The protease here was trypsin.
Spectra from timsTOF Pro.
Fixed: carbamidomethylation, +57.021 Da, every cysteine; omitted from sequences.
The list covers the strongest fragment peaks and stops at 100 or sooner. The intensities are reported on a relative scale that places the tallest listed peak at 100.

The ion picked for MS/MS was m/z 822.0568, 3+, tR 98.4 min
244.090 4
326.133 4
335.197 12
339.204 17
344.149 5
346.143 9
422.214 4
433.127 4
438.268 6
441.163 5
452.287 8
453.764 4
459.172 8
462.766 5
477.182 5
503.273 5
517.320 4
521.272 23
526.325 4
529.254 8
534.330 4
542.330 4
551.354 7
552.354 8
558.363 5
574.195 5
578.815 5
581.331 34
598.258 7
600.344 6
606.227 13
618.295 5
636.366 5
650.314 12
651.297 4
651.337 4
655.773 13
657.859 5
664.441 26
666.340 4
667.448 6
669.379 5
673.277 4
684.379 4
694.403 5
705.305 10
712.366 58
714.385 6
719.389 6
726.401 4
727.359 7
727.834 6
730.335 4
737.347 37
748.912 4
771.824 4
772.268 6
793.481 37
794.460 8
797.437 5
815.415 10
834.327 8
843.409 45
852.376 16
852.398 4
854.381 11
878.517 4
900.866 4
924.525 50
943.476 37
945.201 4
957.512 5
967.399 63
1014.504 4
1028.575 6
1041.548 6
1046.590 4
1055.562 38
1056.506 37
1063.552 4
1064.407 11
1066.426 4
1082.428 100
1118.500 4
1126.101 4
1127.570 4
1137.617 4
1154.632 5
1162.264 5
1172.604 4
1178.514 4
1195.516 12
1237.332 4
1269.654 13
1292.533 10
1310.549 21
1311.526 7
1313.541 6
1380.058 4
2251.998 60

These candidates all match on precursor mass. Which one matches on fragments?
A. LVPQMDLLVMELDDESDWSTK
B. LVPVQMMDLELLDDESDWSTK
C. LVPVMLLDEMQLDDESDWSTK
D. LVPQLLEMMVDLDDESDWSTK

D, that is, LVPQLLEMMVDLDDESDWSTK.

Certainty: 0.99
Fragment assignments:
335.197: y3
521.272: y4
852.376: y7
967.399: y8
1082.428: y9
1195.516: y10
598.258: y10++
1310.549: y11
655.773: y11++
705.305: y12++
900.866: y15++
2251.998: y19
438.268: b4
551.354: b5
664.441: b6
793.481: b7
924.525: b8
1055.562: b9
1154.632: b10
1269.654: b11
618.295: y5-H2O
1064.407: y9-H2O
1292.533: y11-H2O
534.330: b5-NH3
1137.617: b10-NH3
339.204: internal PQL
346.143: internal MVD
452.287: internal PQLL
459.172: internal DLDD
477.182: internal MMVD
581.331: internal PQLLE
712.366: internal PQLLEM